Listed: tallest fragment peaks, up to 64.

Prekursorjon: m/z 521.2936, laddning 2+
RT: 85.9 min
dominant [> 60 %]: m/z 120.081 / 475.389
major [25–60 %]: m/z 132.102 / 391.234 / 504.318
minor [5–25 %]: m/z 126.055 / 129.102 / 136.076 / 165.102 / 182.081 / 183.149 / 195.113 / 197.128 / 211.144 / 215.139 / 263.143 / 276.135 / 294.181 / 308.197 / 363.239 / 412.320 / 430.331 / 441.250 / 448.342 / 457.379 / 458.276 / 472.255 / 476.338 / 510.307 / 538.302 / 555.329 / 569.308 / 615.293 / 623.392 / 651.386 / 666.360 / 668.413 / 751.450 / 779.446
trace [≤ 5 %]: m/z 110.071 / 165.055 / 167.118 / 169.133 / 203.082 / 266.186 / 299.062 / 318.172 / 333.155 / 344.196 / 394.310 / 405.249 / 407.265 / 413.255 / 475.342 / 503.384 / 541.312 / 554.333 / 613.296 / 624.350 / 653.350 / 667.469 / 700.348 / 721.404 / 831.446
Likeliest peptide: LPPPVFQML
How sure: high, 99%
PTMs: none
Mass error: -0.2 ppm
Backbone bonds with an ion: 7 of 8
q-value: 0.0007
Organism: Homo sapiens
Neutral mass: 1040.573 Da
Order not fixed by the main ion series: L1-P2
Assignments: F immonium 120.08, y1 132.10, a2 183.15, b2 211.14, y2 263.14, internal PPV 294.18, b3 308.20, internal PVF 344.20, internal PPPV 391.23, b4 405.25, internal PPVF 441.25, internal PVFQ 472.26, b5 504.32, internal PPPVF 538.30, internal PPVFQ 569.31, a6 623.39, b6 651.39, internal PPPVFQ 666.36, internal PPVFQM 700.35, a7 751.45, b7 779.45, y7 831.45

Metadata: The material is from Homo sapiens. Conditions of this sample: material: lung tumor tissue; clinical group: non-small cell lung carcinoma; extract: MHC class I immunoprecipitation (W6/32), eluted peptides. Undigested sample; no protease applied. The mass spectrometer used for acquisition was orbitrap.